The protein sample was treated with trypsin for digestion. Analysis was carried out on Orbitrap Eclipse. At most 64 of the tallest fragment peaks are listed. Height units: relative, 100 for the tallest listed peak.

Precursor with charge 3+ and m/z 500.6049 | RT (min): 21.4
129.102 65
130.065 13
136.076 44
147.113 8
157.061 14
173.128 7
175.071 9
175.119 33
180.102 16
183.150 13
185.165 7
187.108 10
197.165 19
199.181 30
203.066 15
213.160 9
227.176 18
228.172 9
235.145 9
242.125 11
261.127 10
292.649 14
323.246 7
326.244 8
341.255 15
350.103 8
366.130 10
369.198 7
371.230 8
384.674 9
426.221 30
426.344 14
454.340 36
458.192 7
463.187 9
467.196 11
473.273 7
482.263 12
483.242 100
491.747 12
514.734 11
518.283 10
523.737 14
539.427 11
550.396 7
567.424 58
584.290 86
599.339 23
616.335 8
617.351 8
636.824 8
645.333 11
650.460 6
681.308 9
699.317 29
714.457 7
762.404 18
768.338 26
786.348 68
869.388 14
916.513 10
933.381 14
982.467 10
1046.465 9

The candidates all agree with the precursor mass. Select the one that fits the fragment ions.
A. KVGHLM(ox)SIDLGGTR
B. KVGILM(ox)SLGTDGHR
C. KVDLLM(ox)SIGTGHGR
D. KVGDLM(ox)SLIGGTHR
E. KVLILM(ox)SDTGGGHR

KVLILM(ox)SDTGGGHR, choice E.

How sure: confident
Peak identities: y1 +R (175.119) | y3 +GH (369.198) | y4 +G (426.221) | y5 +G (483.242) | y5++ (242.125) | y6 +T (584.290) | y6++ (292.649) | y7 +D (699.317) | y8 +S (786.348) | y9 +M(ox) (933.381) | y9++ (467.196) | y10 +L (1046.465) | y10++ (523.737) | y12++ +LI (636.824) | b2 +KV (228.172) | b3 +L (341.255) | b4 +I (454.340) | b5 +L (567.424) | b6 +M(ox) (714.457) | b8 +SD (916.513) | y7-H2O (681.308) | y8-H2O (768.338) | y8-H2O++ (384.674) | y9-CH4SO (869.388) | y9-H2O++ (458.192) | y10-CH4SO (982.467) | y10-H2O++ (514.734) | b3-H2O (323.246) | b5-NH3 (550.396) | b6-CH4SO (650.460) | a4 (426.344) | a5 (539.427) | int. SD-CO (175.071) | int. VL-CO (185.165) | int. LI-CO (199.181) | int. SD (203.066) | int. VL (213.160) | int. LI (227.176) | int. LM(ox) (261.127) | int. VLI (326.244) | int. M(ox)SD (350.103) | int. LM(ox)SD (463.187)